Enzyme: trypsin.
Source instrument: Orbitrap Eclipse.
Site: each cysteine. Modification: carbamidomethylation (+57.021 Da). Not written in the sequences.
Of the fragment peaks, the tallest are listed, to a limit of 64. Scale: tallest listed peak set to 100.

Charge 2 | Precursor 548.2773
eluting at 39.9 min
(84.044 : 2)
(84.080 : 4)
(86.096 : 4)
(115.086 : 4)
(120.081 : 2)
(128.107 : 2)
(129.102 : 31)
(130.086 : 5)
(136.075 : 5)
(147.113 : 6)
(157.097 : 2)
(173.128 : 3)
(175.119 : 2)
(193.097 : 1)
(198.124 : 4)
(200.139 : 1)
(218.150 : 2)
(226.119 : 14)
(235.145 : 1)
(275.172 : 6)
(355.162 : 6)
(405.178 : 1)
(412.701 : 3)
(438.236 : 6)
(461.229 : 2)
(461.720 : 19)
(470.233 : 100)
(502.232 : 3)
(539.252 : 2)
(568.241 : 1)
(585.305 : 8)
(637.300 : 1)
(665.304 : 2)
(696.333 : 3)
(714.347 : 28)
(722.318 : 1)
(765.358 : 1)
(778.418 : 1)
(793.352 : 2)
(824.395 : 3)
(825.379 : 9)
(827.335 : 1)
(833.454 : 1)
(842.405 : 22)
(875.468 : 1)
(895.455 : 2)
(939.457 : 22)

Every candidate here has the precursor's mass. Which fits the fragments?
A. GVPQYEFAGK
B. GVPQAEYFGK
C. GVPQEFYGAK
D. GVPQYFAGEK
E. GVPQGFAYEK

Best fit: C
Matched b and y ions stand at 7 for A, 6 for B, 10 for C, 6 for D and 6 for E.

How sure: very high, 99%
Identified fragments: {"84.044": "Imm-E-H2O", "84.080": "Imm-K-NH3", "120.081": "Imm-F", "129.102": "a2", "130.086": "y1-NH3", "136.075": "Imm-Y", "147.113": "y1", "157.097": "b2", "198.124": "internal-PQ-CO", "200.139": "y2-H2O", "218.150": "y2", "226.119": "internal-PQ", "275.172": "y3", "355.162": "internal-PQE", "405.178": "internal-QEF", "412.701": "y7-H2O(2+)", "438.236": "y4", "461.229": "y8-H2O(2+)", "461.720": "y8-NH3(2+)", "470.233": "y8(2+)", "502.232": "internal-PQEF", "568.241": "internal-QEFY", "585.305": "y5", "696.333": "y6-H2O", "714.347": "y6", "722.318": "internal-PQEFYG", "824.395": "y7-H2O", "825.379": "y7-NH3", "842.405": "y7", "939.457": "y8"}